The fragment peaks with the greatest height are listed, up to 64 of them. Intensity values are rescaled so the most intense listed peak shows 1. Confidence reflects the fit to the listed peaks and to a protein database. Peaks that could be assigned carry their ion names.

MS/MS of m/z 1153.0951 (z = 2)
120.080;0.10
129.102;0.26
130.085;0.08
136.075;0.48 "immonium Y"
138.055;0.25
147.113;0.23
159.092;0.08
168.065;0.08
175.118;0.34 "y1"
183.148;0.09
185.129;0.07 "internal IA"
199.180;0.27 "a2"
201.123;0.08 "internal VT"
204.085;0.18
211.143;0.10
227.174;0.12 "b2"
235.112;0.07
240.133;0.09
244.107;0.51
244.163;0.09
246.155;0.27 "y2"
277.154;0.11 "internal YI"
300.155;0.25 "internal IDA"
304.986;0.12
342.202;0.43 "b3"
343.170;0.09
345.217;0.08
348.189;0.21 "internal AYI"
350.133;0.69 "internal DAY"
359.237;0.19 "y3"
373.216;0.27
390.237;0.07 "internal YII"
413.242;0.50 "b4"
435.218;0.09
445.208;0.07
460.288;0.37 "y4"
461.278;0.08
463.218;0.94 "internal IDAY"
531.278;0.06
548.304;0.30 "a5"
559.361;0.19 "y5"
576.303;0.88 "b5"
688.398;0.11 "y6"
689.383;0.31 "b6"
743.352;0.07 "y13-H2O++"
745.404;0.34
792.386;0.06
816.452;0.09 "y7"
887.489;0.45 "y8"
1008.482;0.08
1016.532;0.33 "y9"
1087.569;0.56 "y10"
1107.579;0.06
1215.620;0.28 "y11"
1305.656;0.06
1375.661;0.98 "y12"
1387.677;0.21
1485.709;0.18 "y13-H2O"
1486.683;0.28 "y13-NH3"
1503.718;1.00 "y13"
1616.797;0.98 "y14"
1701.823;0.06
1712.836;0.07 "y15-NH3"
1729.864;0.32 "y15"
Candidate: LIDAYIIQC[+57.0215]QAEAQEVTIAR (confidence 0.99)
Modifications: carbamidomethylation on C9
Formula: C100H165N27O33S
Monoisotopic mass: 2304.1784 Da
Matched intensity: 76%
Species: Mus musculus
Precursor neutral mass: 2304.176 Da

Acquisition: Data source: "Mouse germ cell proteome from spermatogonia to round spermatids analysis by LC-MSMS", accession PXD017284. organism=Mus musculus. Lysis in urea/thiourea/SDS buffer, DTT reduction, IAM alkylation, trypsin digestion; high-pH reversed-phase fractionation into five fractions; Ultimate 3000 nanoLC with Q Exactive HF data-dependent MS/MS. Experimental condition: material: male germ cells; fraction: fraction 3. Digestion: trypsin. Fragment spectra were generated by HCD and measured on Q Exactive HF.